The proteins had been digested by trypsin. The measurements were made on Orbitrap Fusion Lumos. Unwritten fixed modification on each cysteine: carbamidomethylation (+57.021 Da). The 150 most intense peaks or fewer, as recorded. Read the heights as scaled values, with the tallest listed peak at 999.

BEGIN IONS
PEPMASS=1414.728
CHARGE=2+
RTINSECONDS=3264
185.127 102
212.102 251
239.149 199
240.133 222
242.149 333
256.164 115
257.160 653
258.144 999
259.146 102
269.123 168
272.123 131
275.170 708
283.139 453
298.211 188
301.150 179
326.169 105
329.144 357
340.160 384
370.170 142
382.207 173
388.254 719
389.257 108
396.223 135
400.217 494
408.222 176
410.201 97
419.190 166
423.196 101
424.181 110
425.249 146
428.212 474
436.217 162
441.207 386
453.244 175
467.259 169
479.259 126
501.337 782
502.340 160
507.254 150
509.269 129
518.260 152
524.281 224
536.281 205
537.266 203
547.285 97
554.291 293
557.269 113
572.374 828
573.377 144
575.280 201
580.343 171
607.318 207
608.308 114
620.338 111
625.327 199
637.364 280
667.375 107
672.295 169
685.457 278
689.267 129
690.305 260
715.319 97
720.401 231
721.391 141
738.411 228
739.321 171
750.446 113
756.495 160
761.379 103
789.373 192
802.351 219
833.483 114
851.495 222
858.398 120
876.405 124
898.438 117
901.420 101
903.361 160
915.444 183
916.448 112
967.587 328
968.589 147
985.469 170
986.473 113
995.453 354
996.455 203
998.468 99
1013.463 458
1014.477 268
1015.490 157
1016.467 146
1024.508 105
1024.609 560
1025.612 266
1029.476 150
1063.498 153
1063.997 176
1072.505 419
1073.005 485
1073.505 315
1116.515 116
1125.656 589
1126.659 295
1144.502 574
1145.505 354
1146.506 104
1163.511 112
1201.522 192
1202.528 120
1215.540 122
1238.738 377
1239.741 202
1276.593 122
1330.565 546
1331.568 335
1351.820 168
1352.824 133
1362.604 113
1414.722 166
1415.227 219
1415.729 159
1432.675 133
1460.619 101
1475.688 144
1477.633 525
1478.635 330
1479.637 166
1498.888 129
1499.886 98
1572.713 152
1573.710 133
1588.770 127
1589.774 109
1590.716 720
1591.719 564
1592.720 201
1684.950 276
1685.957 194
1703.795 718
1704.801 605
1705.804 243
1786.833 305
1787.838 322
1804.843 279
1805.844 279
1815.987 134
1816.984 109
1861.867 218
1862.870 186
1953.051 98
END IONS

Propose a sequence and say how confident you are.
1. N(+0.98)GVGVFDVSHMGEFLLTGPNALALIQK: very strong

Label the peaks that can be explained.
{"185.13": "internal AL", "212.10": "internal PN", "242.15": "internal IQ", "256.16": "internal VGV", "257.16": "y2-H2O", "258.14": "y2-NH3", "259.15": "y2-NH3 M+1", "269.12": "internal GPN", "272.12": "b3", "275.17": "y2", "283.14": "internal PNA", "298.21": "internal LAL", "301.15": "a4", "329.14": "b4", "340.16": "internal GPNA", "370.17": "internal TGPN", "388.25": "y3", "389.26": "y3 M+1", "396.22": "internal PNAL", "400.22": "a5", "410.20": "b5-H2O", "419.19": "internal GVFD", "428.21": "b5", "467.26": "internal PNALA", "501.34": "y4", "502.34": "y4 M+1", "547.29": "a6", "557.27": "b6-H2O", "572.37": "y5", "573.38": "y5 M+1", "575.28": "b6", "580.34": "internal PNALAL", "672.30": "b7-H2O", "685.46": "y6", "690.31": "b7", "739.32": "b14^2", "756.50": "y7", "761.38": "a8", "789.37": "b8", "858.40": "b9-H2O", "876.41": "b9", "967.59": "y9", "968.59": "y9 M+1", "985.47": "a10", "986.47": "a10 M+1", "995.45": "b10-H2O", "996.46": "b10-H2O M+1", "1013.46": "b10", "1024.61": "y10", "1025.61": "y10 M+1", "1063.50": "b21-H2O^2", "1064.00": "b21-H2O^2 M+1", "1072.51": "b21^2", "1073.01": "b21^2 M+1", "1073.51": "b21^2 M+2", "1116.52": "a11", "1125.66": "y11", "1126.66": "y11 M+1", "1144.50": "b11", "1145.51": "b11 M+1", "1146.51": "b11 M+2", "1201.52": "b12", "1202.53": "b12 M+1", "1238.74": "y12", "1239.74": "y12 M+1", "1330.57": "b13", "1331.57": "b13 M+1", "1351.82": "y13", "1352.82": "y13 M+1", "1414.72": "p^2", "1415.23": "p^2 M+1", "1415.73": "p^2 M+2", "1460.62": "b14-NH3", "1477.63": "b14", "1478.64": "b14 M+1", "1479.64": "b14 M+2", "1498.89": "y14", "1499.89": "y14 M+1", "1572.71": "b15-H2O", "1573.71": "b15-H2O M+1", "1590.72": "b15", "1591.72": "b15 M+1", "1592.72": "b15 M+2", "1684.95": "y16", "1685.96": "y16 M+1", "1703.80": "b16", "1704.80": "b16 M+1", "1705.80": "b16 M+2", "1786.83": "b17-H2O", "1787.84": "b17-H2O M+1", "1804.84": "b17", "1805.84": "b17 M+1", "1815.99": "y17", "1816.98": "y17 M+1", "1861.87": "b18", "1862.87": "b18 M+1", "1953.05": "y18"}

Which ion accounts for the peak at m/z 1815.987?
m/z 1815.987: y17, the last 17 residues (MGEFLLTGPNALALIQK), charge 1+.